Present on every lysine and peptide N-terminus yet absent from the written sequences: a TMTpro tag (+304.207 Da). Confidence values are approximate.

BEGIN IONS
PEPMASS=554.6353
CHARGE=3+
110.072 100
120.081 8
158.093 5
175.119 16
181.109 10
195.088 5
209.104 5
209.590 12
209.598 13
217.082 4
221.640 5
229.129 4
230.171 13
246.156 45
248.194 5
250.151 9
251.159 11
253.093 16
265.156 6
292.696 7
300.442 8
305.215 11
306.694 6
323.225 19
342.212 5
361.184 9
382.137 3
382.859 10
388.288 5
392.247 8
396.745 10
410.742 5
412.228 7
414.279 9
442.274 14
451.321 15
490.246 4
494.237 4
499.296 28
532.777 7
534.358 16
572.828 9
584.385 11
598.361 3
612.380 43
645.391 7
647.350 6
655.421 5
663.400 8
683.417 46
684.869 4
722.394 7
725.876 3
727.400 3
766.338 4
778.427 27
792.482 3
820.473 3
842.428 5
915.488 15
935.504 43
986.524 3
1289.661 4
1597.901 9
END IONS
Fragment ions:
451.321  y1 +K
598.361  y2 +M(+15.99)
727.400  y3 +E
842.428  y4 +D
490.246  y5^2+ +H
442.274  b1 +H
221.640  b1^2+
499.296  b2 +G
250.151  b2^2+
612.380  b3 +L
306.694  b3^2+
683.417  b4 +A
342.212  b4^2+
820.473  b5 +H
410.742  b5^2+
935.504  b6 +D
532.777  b7^2+ +E
534.358  y2-CH4SO
663.400  y3-CH4SO
778.427  y4-CH4SO
915.488  y5-CH4SO
986.524  y6-CH4SO
414.279  a1
584.385  a3
655.421  a4
792.482  a5
181.109  internal AH-CO
209.104  internal AH
253.093  internal HD
382.137  internal HDE
110.072  imm H
305.215  whole tag
Peptide call: HGLAHDEM(+15.99)K
Estimated probability: 99%
Modified residues: oxidation on M8 | Elemental formula: C59[13C]14H118N16[15N]4O21S | Theoretical neutral mass: 1660.8852 Da | Source protein: Thyroid hormone receptor-associated protein 3 (THRAP3, Q9Y2W1) | Position in protein: 689-697 | Observed mass: 1660.884 Da | Stretches of unproven order: none

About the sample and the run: organism=Homo sapiens. Digested with trypsin. The instrument in this experiment was Q Exactive HF-X. These are deconvoluted peaks, so an ion of higher charge, the precursor included, can appear at its 1+ m/z.